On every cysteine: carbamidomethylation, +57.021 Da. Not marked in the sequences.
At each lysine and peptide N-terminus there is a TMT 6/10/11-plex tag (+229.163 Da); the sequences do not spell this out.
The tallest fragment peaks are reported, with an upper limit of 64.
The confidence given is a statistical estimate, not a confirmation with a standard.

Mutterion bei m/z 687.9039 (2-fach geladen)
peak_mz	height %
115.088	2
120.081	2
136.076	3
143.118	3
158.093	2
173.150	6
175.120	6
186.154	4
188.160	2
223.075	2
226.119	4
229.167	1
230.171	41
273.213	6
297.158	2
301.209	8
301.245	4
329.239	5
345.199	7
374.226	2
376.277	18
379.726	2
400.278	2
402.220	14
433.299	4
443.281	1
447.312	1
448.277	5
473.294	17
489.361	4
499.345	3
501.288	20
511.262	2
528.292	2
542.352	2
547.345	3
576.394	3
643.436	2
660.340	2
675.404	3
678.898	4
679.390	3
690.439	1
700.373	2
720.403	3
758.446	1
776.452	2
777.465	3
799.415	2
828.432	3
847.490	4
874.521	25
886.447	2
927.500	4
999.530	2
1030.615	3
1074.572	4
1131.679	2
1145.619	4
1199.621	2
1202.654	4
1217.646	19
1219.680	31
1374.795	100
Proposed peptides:
  DGVPSNSIK | 99%
Modifications: only the fixed ones
Elemental formula: C54[13C]8H105N13[15N]2O19
Calculated mass: 1373.7920 Da
Matched intensity: 60%
Bond coverage: 8 of 8
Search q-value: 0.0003
Source protein: BON domain-containing protein (H16_A3577, Q0K5T6)
Measured neutral mass: 1373.793 Da
Specificity: one end was not made by the enzyme
Stretches of unproven order: none
Peaks accounted for: y1 (376.277); y2 (489.361); y3 (576.394); y4 (690.439); y5 (777.465); y6 (874.521); y8 (1030.615); b1 (345.199); b2 (402.220); b3 (501.288); b6 (799.415); b7 (886.447); b8 (999.530); a2 (374.226); a3 (473.294); parent-18^2 (678.898); parent-17^2 (679.390); parent (1374.795); whole tag (230.171)

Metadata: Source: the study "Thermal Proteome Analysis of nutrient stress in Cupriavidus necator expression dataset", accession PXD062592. The sample was taken from Cupriavidus necator H16. The study examines how Cupriavidus necator H16 responds to nitrogen limitation, which induces PHA bioplastic production. Cells were grown 48 h in minimal gluconate medium with full or limited ammonium. They were compared by expression proteomics and by TMT-labelled thermal proteome profiling of intact cells across a heat gradient. The sample: strain: H16; material: cells. The protein sample was treated with trypsin for digestion. The instrument in this experiment was Q Exactive. The peak lists were processed by MaxQuant, which moves fragments of known charge to their 1+ m/z.